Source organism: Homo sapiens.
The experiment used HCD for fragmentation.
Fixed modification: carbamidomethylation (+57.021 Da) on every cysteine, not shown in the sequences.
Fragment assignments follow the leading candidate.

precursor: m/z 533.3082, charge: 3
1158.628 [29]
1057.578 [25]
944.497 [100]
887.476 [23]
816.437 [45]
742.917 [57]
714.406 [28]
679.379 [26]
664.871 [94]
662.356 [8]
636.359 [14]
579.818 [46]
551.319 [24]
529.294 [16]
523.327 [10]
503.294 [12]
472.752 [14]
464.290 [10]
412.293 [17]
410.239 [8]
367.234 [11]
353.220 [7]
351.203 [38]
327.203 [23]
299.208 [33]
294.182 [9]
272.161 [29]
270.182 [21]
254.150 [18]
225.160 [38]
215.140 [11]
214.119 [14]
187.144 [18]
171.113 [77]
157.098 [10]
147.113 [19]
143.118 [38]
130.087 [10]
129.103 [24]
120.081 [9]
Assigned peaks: immonium F = 120.081, y1-H2O = 129.103, y1-NH3 = 130.087, a2 = 143.118, y1 = 147.113, int GV = 157.098, b2 = 171.113, int IT-CO = 187.144, int GVG = 214.119, int IT = 215.140, int GIT-H2O = 254.150, b3 = 270.182, int GIT = 272.161, y2 = 294.182, a4 = 299.208, b4 = 327.203, y3 = 351.203, y4 = 464.290, y9++ = 472.752, b6-H2O = 523.327, y10++ = 529.294, y5 = 551.319, y11++ = 579.818, y12++ = 636.359, y6-NH3 = 662.356, y13++ = 664.871, y6 = 679.379, y14++ = 714.406, y15++ = 742.917, y7 = 816.437, y8 = 887.476, y9 = 944.497, y10 = 1057.578, y11 = 1158.628
Peptide call: LGVGITLGAHQSIGFK
Posterior probability: 0.99
Molecular formula: C73H120N20O20
Monoisotopic mass: 1596.8988 Da
Precursor mass error: +2.5 ppm
Share of listed intensity explained: 91%
Backbone bonds with an ion: 15 of 15
From protein: Very long-chain specific acyl-CoA dehydrogenase, mitochondrial (ACADVL, P49748)
Species: Homo sapiens
Observed mass: 1596.903 Da